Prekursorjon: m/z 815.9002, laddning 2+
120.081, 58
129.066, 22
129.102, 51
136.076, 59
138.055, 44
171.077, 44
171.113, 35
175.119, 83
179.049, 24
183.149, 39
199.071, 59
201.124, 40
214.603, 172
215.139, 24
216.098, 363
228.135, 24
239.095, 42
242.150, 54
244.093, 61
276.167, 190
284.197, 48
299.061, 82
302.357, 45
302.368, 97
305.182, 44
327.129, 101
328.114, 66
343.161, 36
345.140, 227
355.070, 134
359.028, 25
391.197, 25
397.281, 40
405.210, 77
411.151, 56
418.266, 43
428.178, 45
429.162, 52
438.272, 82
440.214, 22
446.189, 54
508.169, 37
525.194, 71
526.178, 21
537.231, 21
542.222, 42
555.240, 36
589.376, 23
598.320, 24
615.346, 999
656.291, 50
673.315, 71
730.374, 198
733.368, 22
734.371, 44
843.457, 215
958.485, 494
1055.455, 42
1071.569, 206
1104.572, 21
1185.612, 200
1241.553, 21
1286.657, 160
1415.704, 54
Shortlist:
- TNETNLDLDPIETR (prob. 0.99)
Modified residues: none | Elemental formula: C67H111N19O28 | Calculated mass: 1629.7846 Da | Precursor error: +0.8 ppm | Bond coverage: 11 of 13 | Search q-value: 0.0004 | Observed mass: 1629.786 Da | Residues whose order the peaks leave open: T1-N2, P10-I11
What each peak is: 175.12 y1; 199.07 b2-NH3; 216.10 b2; 228.14 int. NL; 244.09 int. NE; 276.17 y2; 327.13 b3-H2O; 328.11 b3-NH3; 343.16 int. NLD; 345.14 b3; 405.21 y3; 428.18 b4-H2O; 429.16 b4-NH3; 446.19 b4; 542.22 b5-H2O; 598.32 y5-NH3; 615.35 y5; 656.29 b6-NH3; 673.32 b6; 730.37 y6; 843.46 y7; 958.49 y8; 1071.57 y9; 1185.61 y10; 1286.66 y11; 1415.70 y12

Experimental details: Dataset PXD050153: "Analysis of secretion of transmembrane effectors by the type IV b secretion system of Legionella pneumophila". The biological source of the sample is Legionella pneumophila. The sample was digested using trypsin. Instrument and fragmentation method: Q Exactive, HCD.